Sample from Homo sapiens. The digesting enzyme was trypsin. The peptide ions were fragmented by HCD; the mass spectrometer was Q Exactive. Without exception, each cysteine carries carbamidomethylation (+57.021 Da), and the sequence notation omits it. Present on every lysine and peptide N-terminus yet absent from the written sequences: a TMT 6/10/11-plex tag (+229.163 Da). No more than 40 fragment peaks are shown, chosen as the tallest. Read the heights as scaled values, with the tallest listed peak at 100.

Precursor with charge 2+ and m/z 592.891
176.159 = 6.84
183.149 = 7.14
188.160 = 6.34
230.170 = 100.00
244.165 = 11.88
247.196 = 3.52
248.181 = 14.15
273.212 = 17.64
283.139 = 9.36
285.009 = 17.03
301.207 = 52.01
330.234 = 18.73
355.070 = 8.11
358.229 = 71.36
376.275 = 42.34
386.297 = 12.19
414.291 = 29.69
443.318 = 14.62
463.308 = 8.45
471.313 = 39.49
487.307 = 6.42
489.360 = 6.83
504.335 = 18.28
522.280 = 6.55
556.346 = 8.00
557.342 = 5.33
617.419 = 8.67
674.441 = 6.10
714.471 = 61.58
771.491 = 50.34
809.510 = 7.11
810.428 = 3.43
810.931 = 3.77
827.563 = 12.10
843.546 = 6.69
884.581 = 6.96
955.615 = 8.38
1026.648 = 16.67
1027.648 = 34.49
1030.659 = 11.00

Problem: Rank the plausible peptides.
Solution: ALPGQLK [probable, 90%]

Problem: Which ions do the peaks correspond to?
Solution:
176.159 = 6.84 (?)
183.149 = 7.14 (?)
188.160 = 6.34 (?)
230.170 = 100.00 (tag ion)
244.165 = 11.88 (?)
247.196 = 3.52 (?)
248.181 = 14.15 (?)
273.212 = 17.64 (a1)
283.139 = 9.36 (int PGQ)
285.009 = 17.03 (?)
301.207 = 52.01 (b1)
330.234 = 18.73 (?)
355.070 = 8.11 (?)
358.229 = 71.36 (?)
376.275 = 42.34 (y1)
386.297 = 12.19 (a2)
414.291 = 29.69 (b2)
443.318 = 14.62 (?)
463.308 = 8.45 (?)
471.313 = 39.49 (?)
487.307 = 6.42 (?)
489.360 = 6.83 (y2)
504.335 = 18.28 (?)
522.280 = 6.55 (?)
556.346 = 8.00 (?)
557.342 = 5.33 (?)
617.419 = 8.67 (y3)
674.441 = 6.10 (y4)
714.471 = 61.58 (?)
771.491 = 50.34 (y5)
809.510 = 7.11 (b6)
810.428 = 3.43 (?)
810.931 = 3.77 (?)
827.563 = 12.10 (?)
843.546 = 6.69 (?)
884.581 = 6.96 (y6)
955.615 = 8.38 (?)
1026.648 = 16.67 (?)
1027.648 = 34.49 (?)
1030.659 = 11.00 (?)

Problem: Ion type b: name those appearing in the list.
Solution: b1, b2 and b6.

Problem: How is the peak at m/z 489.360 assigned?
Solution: The ion y2 gives the peak at m/z 489.360; it corresponds to the last 2 residues (LK), charge 1+.

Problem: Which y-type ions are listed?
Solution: y1, y2, y3, y4, y5 and y6.